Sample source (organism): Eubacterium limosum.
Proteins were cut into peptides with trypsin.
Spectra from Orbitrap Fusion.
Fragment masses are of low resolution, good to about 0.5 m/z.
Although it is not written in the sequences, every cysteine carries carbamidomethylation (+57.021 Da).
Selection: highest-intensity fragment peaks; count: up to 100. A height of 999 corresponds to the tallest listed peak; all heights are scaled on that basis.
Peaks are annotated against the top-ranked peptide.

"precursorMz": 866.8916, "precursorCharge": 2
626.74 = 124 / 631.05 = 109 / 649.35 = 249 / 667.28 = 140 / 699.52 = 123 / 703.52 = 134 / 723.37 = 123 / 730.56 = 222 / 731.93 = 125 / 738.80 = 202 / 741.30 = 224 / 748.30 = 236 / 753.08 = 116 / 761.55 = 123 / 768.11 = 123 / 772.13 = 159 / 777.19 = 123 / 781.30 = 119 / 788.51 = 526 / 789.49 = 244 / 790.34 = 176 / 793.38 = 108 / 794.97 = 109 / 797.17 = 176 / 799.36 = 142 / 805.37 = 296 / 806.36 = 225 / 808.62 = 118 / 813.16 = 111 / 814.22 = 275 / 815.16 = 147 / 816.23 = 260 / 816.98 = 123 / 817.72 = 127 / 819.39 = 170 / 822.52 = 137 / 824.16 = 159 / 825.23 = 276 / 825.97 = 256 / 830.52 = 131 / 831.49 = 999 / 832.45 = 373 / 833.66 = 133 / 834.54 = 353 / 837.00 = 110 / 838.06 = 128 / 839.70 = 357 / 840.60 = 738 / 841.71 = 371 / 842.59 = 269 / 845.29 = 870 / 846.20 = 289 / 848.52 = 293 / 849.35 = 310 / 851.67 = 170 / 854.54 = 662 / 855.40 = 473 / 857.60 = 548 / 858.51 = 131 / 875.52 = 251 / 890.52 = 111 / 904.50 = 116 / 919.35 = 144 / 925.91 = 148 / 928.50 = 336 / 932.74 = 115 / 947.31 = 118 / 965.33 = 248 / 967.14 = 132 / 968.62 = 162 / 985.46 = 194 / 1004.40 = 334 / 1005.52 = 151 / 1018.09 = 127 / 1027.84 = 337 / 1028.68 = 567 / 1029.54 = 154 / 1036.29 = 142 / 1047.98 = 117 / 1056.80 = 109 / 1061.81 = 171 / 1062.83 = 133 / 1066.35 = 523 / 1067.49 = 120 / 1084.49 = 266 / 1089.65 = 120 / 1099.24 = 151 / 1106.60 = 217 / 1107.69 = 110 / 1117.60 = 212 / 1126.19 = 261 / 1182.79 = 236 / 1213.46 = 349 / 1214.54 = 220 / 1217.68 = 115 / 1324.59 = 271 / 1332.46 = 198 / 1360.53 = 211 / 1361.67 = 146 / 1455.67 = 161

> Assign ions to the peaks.
748.30 -> y6, 805.37 -> y7, 965.33 -> y8, 1066.35 -> y9, 1213.46 -> y10, 1360.53 -> y11, 667.28 -> b6, 928.50 -> b8, 985.46 -> b9, 1324.59 -> b12, 1455.67 -> b13, 649.35 -> b6-H2O, 857.60 -> parent-H2O²⁺, 1067.49 -> y9 13C, 1214.54 -> y10 13C, 1361.67 -> y11 13C

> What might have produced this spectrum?
SGEVFFTCGPEIMMK - 0.99

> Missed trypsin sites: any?
Zero missed sites.